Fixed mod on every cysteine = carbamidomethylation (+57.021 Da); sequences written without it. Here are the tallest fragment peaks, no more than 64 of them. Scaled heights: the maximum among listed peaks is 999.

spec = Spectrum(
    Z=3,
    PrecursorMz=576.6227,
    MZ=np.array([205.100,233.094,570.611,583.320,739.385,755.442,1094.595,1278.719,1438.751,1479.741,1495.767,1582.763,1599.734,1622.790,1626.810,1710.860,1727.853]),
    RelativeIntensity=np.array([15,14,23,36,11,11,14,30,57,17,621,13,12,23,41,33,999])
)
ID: TMGCLATTHSK[Lactyl]AIHK
How sure: 0.80
Observed mass: 1726.846 Da
Peaks accounted for:
mz,ion
1727.85,p
1495.77,y13
1438.75,y12
1626.81,y14
583.32,y10^2+
1278.72,y11
205.10,a2
1094.60,y9
233.09,b2
755.44,y6
739.39,y13-H2O^2+

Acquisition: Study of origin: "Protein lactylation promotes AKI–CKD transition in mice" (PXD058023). Sample: Mus musculus. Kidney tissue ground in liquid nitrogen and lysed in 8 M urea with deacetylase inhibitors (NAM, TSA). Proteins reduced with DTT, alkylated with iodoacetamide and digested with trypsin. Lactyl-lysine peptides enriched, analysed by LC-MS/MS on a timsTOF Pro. Sample details: material: kidney. Proteolytic enzyme: trypsin. For these measurements the instrument was timsTOF Pro. Charge deconvolution was applied to those fragments whose charge was readable.